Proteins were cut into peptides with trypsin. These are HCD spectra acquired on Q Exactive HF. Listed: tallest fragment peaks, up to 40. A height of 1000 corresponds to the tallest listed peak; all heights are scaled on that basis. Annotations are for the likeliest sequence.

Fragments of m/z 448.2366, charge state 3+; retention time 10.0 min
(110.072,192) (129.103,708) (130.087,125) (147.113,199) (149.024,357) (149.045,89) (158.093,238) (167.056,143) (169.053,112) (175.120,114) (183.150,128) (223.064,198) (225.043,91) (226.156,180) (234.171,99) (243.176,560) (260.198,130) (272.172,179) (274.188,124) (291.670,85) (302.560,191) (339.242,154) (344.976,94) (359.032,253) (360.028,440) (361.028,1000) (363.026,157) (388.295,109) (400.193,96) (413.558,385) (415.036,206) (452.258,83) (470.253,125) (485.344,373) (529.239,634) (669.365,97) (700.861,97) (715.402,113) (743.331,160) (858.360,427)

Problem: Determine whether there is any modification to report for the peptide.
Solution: Modifications to report: none.

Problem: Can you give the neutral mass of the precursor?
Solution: Neutral mass = 3 × (m/z − 1.00728) = 1341.688 Da.

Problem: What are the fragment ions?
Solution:
y1-H2O 129.103
b4 529.239
y4++ 243.176
b7 858.360
y4 485.344
y1 147.113
b6 743.331
int PKL 339.242
y2 260.198
y1-NH3 130.087
y6 715.402
y3 388.295
b3 400.193

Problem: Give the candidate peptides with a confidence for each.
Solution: NREEVDDPKLK
Estimated confidence: 0.99

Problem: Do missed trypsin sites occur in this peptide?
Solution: The sequence shows 2: after R2 and K9.

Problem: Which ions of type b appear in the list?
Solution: b3, b4, b6 and b7.

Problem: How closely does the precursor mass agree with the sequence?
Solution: Theoretical m/z = 448.2369, thus error = -0.6 ppm.